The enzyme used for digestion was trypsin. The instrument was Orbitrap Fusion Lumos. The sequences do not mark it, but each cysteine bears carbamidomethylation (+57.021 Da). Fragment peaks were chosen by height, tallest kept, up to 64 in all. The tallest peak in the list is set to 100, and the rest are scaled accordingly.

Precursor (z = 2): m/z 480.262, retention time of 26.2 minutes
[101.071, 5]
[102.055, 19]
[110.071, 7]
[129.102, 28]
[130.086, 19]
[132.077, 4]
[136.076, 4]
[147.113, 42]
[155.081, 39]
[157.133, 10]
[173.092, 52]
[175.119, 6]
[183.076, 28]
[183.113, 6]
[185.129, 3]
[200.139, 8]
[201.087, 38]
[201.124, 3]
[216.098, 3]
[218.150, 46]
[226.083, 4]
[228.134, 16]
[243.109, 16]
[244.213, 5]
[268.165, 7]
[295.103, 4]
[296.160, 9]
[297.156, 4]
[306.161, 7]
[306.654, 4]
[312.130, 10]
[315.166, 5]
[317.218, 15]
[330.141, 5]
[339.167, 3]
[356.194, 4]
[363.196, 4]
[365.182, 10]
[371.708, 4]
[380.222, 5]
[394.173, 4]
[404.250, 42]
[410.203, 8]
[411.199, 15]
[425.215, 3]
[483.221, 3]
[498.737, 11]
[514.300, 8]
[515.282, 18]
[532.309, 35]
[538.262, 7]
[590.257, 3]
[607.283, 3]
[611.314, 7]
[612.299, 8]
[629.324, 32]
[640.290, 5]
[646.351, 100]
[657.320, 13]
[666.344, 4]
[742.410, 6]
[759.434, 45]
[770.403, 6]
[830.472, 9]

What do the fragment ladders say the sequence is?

Neutral precursor mass: 958.509 Da, from m/z 480.262 at charge 2+.

y ladder, starting at 19.018 for water plus a proton, read from the C-terminus:
y1 147.113: +128.095 = K
y2 218.150: +71.037 = A
y3 317.218: +99.068 = V
y4 404.250: +87.032 = S
y5 532.309: +128.059 = Q
y6 646.351: +114.042 = N
y7 759.434: +113.083 = L/I
y8 830.472: +71.038 = A
MH+ exceeds the last y ion by 129.04, corresponding to E

With a calculated mass of 958.508 Da, EALNQSVAK is the matched peptide. Note that the steps do not separate L from I.

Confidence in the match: 99%
Assignments:
- 147.11: y1 +K
- 218.15: y2 +A
- 317.22: y3 +V
- 404.25: y4 +S
- 532.31: y5 +Q
- 646.35: y6 +N
- 759.43: y7 +L
- 380.22: y7²⁺
- 830.47: y8 +A
- 201.09: b2 +EA
- 129.10: y1-H2O
- 130.09: y1-NH3
- 200.14: y2-H2O
- 201.12: y2-NH3
- 514.30: y5-H2O
- 515.28: y5-NH3
- 629.32: y6-NH3
- 315.17: y6-NH3²⁺
- 742.41: y7-NH3
- 371.71: y7-NH3²⁺
- 183.08: b2-H2O
- 296.16: b3-H2O
- 410.20: b4-H2O
- 538.26: b5-H2O
- 102.06: a1
- 173.09: a2
- 157.13: int(AL-CO)
- 185.13: int(AL)
- 216.10: int(QS)
- 228.13: int(LN)
- 243.11: int(NQ)
- 312.13: int(NQS-H2O)
- 330.14: int(NQS)
- 356.19: int(LNQ)
- 101.07: imm. Q